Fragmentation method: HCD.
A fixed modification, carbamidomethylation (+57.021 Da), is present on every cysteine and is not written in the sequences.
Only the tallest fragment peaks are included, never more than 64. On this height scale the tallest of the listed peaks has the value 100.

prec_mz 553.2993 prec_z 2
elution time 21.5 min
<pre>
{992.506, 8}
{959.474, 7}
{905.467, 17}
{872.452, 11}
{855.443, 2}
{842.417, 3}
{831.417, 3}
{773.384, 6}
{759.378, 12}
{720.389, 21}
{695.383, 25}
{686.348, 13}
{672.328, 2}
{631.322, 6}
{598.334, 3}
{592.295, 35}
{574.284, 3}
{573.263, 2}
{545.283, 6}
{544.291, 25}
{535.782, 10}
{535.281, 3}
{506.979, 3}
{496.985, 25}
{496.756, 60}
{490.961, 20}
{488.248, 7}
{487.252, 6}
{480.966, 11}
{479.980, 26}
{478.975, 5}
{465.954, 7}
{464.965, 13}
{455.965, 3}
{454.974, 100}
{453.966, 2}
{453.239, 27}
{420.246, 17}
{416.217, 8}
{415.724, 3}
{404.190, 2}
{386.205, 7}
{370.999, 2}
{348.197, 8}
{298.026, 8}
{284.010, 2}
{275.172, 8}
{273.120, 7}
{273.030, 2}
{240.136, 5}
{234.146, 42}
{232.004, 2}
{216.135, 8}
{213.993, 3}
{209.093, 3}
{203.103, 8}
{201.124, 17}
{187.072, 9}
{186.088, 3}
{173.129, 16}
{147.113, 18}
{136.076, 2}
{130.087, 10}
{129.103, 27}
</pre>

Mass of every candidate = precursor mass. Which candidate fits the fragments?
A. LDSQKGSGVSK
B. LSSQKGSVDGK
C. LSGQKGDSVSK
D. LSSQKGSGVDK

Selected: C, LSGQKGDSVSK.

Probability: 99%
Peak labels: y10^2 (496.756), y2 (234.146), y6 (592.295), y9^2 (453.239), y1-H2O (129.103), precursor-H2O^2 (544.291), y7 (720.389), y1 (147.113), y4 (420.246), b2 (201.124), y9 (905.467), a2 (173.129), b7 (686.348), b9 (872.452), y1-NH3 (130.087), y2-H2O (216.135), y8-NH3^2 (416.217), y10 (992.506), y10-NH3^2 (488.248), b10 (959.474), b4 (386.205), internal SGQ (273.120), b8 (773.384), b3-H2O (240.136), y8-H2O^2 (415.724), y8-NH3 (831.417), internal GQ (186.088), y6-H2O (574.284)